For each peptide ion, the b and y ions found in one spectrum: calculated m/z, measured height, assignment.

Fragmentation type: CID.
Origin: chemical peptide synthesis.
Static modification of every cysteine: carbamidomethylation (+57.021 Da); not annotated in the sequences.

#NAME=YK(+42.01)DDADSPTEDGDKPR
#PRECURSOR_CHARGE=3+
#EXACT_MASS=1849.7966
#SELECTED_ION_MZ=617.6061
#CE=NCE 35
mz	I(rel) %	ion
759.32	100	y14^2
608.78	54	y11^2
551.26	29	y10^2
334.18	18	b2
750.29	18	b6
701.81	15	y13^2
844.37	14	y15^2
644.29	11	y12^2
934.38	10	b8
507.75	8	y9^2
816.38	8	y7
564.23	7	b4
572.32	7	y5
400.27	6	y3
449.20	5	b3
467.69	5	b8^2
687.34	5	y6
272.17	4	y2
408.70	4	y7^2
582.74	4	b10^2
635.27	4	b5
837.33	4	b7
917.43	4	y8
282.62	3	b4^2
515.29	3	y4
258.15	2	y4^2
286.66	2	y5^2
318.14	2	b5^2
344.17	2	y6^2
518.22	2	b9^2
838.85	2	b15^2
1014.49	2	y9
726.28	1	b13^2

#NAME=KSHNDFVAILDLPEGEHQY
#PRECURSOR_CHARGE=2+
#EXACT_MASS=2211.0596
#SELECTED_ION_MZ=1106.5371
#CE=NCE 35
mz	I(rel) %	ion
972.44	100	y8
859.36	89	y7
1240.63	81	b11
1353.72	69	b12
1200.55	62	y10
1012.52	60	b9
1016.00	45	b18^2
1384.67	39	y12
1087.47	30	y9
1125.61	25	b10
828.40	24	b7
1313.64	22	y11
998.97	20	y17^2
1630.81	18	y14
899.44	17	b8
1042.49	17	y18^2
951.97	16	b17^2
633.26	15	y5
1579.81	12	b14
1483.74	11	y13
582.26	10	b5
1765.88	8	b16
447.20	7	y3
729.33	6	b6
1859.88	5	y16
762.31	4	y6
1745.84	4	y15
725.89	3	b13^2
883.44	3	b16^2
600.78	2	y10^2
1450.77	2	b13
1636.83	2	b15
1902.93	2	b17
467.24	1	b4

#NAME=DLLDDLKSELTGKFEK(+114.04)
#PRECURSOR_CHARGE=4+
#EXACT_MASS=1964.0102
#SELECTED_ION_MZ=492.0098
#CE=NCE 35
mz	I(rel) %	ion
579.64	100	y14^3
541.95	17	y13^3
465.26	9	y11^3
229.12	5	b2
754.90	2	y12^2
412.22	1	y6^2
468.76	1	y7^2
476.92	1	b13^3
503.60	1	y12^3
572.26	1	b5
722.38	1	y5

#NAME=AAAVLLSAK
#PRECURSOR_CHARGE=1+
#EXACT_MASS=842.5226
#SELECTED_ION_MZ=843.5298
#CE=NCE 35
mz	I(rel) %	ion
426.27	100	b5
531.35	100	y5
539.36	91	b6
418.27	76	y4
697.42	53	b8
305.18	49	y3
626.39	49	b7
630.42	42	y6
701.46	33	y7
313.19	31	b4
772.49	4	y8

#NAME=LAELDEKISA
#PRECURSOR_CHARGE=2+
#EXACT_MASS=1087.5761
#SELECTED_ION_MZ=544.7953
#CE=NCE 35
mz	I(rel) %	ion
912.50	100	b8
500.27	75	b9^2
662.34	74	y6
904.46	60	y8
775.42	54	y7
314.17	40	b3
177.09	32	y2
427.26	32	b4
185.13	28	b2
452.73	20	y8^2
799.42	18	b7
671.32	17	b6
418.27	15	y4
456.76	10	b8^2
999.54	9	b9
975.50	8	y9
290.17	6	y3
488.25	6	y9^2
400.21	5	b7^2
331.67	2	y6^2

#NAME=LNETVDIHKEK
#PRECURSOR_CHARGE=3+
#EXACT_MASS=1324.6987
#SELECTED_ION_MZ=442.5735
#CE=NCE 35
mz	I(rel) %	ion
549.79	100	y9^2
606.81	36	y10^2
541.31	33	y4
327.70	31	y5^2
485.27	29	y8^2
434.75	21	y7^2
385.21	18	y6^2
228.13	14	b2
357.18	8	b3
590.30	6	b10^2
672.32	6	b6
557.29	3	b5
654.39	3	y5
404.25	2	y3
271.16	1	y4^2

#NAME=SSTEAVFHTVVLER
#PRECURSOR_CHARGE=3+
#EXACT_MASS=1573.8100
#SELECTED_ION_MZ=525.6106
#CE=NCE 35
mz	I(rel) %	ion
700.88	100	y12^2
516.31	91	y4
585.84	30	y10^2
500.78	26	y8^2
550.32	26	y9^2
650.36	17	y11^2
417.25	9	y3
427.25	9	y7^2
430.20	9	b8^2
476.20	9	b5
480.72	9	b9^2
579.79	9	b11^2
175.07	4	b2
530.26	4	b10^2
575.27	4	b6
716.43	4	y6

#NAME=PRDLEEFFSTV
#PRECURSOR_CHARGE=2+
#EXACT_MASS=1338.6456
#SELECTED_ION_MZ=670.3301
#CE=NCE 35
mz	I(rel) %	ion
1034.49	100	b8
887.43	66	b7
611.31	61	b5
740.36	42	b6
1121.53	40	b9
517.75	31	b8^2
561.27	23	b9^2
219.13	17	y2
306.17	14	y3
600.30	14	y5
444.22	9	b7^2
453.23	9	y4
482.27	7	b4
729.35	6	y6
254.16	4	b2
1222.57	4	b10
369.19	3	b3
858.39	2	y7
370.68	1	b6^2
1086.50	1	y9

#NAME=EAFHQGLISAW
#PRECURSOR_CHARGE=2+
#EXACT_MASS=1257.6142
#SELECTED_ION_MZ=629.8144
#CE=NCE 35
mz	I(rel) %	ion
896.46	100	b8
1054.53	67	b10
205.10	56	y1
363.17	34	y3
783.38	29	b7
983.49	26	b9
276.13	24	y2
476.25	22	y4
527.77	20	b10^2
492.25	7	b9^2
911.47	5	y8
448.73	4	b8^2
485.21	4	b4
529.77	4	y9^2
613.27	4	b5
589.33	3	y5
774.41	3	y7
670.29	2	b6
1058.54	2	y9
565.29	1	y10^2
646.36	1	y6

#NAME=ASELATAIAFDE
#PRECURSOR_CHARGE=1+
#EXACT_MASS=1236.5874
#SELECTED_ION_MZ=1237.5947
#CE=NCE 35
mz	I(rel) %	ion
975.51	100	b10
757.41	84	b8
828.45	75	b9
1090.54	58	b11
644.33	27	b7
766.36	12	y7
665.31	8	y6
950.48	8	y9
573.29	6	b6
837.40	6	y8
594.28	4	y5
1079.53	4	y10
410.16	2	y3
472.24	2	b5
481.19	2	y4

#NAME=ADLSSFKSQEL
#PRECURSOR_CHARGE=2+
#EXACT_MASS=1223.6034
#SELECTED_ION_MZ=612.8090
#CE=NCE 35
mz	I(rel) %	ion
547.26	100	b10^2
604.33	71	y5
925.46	41	y8
838.43	40	y7
964.47	32	b9
519.78	31	y9^2
751.40	31	y6
387.19	14	b4
1093.52	14	b10
300.16	12	b3
474.22	11	b5
476.24	10	y4
749.38	10	b7
621.29	9	b6
261.14	8	y2
1038.55	6	y9
482.74	5	b9^2
577.29	5	y10^2
836.41	5	b8
389.20	3	y3

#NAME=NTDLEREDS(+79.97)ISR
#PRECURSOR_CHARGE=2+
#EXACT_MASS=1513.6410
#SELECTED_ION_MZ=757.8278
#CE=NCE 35
mz	I(rel) %	ion
570.71	100	b9^2
973.42	51	b8
444.21	49	b4
700.81	48	y11^2
542.23	34	y4
592.77	26	y9^2
375.24	22	y3
729.35	20	b6
650.28	18	y10^2
262.15	17	y2
858.40	14	b7
942.40	14	y7
573.25	11	b5
657.26	6	y5
471.71	5	y7^2
536.23	5	y8^2
393.66	3	y6^2
1184.53	3	y9
216.10	2	b2
331.12	2	b3
487.21	2	b8^2
786.30	1	y6
1299.56	1	y10

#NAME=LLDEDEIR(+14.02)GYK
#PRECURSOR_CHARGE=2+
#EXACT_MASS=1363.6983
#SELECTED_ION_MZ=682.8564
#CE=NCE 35
mz	I(rel) %	ion
569.77	100	y9^2
650.40	67	y5
626.31	58	y10^2
1138.54	52	y9
512.26	49	y8^2
779.44	44	y6
894.47	33	y7
1218.60	23	b10
537.31	19	y4
1023.51	17	y8
586.27	14	b5
998.52	13	b8
342.20	11	b3
367.20	9	y3
390.22	9	y6^2
227.18	7	b2
715.31	7	b6
471.24	6	b4
1055.54	6	b9
447.74	5	y7^2
310.18	4	y2
528.27	3	b9^2
609.80	3	b10^2
828.40	3	b7
325.70	2	y5^2
499.76	2	b8^2
1251.62	1	y10

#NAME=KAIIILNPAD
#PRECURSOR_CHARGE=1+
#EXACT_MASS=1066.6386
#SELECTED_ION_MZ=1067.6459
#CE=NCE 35
mz	I(rel) %	ion
766.52	100	b7
652.48	51	b6
934.61	34	b9
539.39	22	b5
863.57	12	b8
426.31	6	b4
755.43	4	y7
642.35	3	y6
313.22	2	b3
868.51	2	y8
416.18	1	y4